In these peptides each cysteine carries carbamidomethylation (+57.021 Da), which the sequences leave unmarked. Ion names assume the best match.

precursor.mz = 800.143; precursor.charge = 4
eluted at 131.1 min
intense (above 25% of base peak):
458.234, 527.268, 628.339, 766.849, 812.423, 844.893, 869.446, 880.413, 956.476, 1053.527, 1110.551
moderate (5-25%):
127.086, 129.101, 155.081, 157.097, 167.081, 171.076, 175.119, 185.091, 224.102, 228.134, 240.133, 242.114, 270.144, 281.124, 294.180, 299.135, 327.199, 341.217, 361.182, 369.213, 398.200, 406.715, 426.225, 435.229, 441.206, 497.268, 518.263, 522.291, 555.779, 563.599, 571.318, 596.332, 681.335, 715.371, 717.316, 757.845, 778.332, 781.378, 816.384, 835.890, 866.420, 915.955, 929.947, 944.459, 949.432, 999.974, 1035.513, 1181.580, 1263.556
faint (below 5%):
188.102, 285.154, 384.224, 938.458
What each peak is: 127.086 -> a2, 129.101 -> int. GV-CO, 155.081 -> b2, 157.097 -> int. GV, 167.081 -> int. PS-H2O, 171.076 -> int. P(+15.99)G, 175.119 -> y1, 185.091 -> int. PS, 224.102 -> b3-H2O, 228.134 -> int. VGA, 242.114 -> b3, 270.144 -> int. P(+15.99)GV, 281.124 -> b4-H2O, 285.154 -> int. GAVG, 299.135 -> b4, 361.182 -> y3, 369.213 -> int. P(+15.99)GVV, 398.200 -> y8-NH3^2, 406.715 -> y8^2, 426.225 -> y9-H2O^2, 435.229 -> y9^2, 441.206 -> y4-NH3, 458.234 -> y4, 497.268 -> int. P(+15.99)GVVGA, 518.263 -> y11-H2O^2, 527.268 -> y11^2, 555.779 -> y12^2, 571.318 -> y5, 628.339 -> y6, 715.371 -> y7, 717.316 -> b16^2, 757.845 -> b17-H2O^2, 766.849 -> b17^2, 778.332 -> b9, 812.423 -> y8, 816.384 -> b18^2, 835.890 -> b19-H2O^2, 844.893 -> b19^2, 869.446 -> y9, 880.413 -> b20^2, 929.947 -> b21^2, 938.458 -> y10-H2O, 956.476 -> y10, 999.974 -> b23-H2O^2, 1035.513 -> y11-H2O, 1053.527 -> y11, 1110.551 -> y12, 1181.580 -> y13, 1263.556 -> b14
Peptide: GPSGPP(+15.99)GPDGNKGEP(+15.99)GVVGAVGTAGPSGPSGLPGER
Confidence: 0.65
Lower-ranked matches: anything else, probability 0.35

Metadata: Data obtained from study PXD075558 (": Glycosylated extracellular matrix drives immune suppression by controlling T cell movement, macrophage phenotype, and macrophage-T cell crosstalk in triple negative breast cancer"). The sample originates from Homo sapiens. Protein digestion was performed with trypsin. The data come from Q Exactive.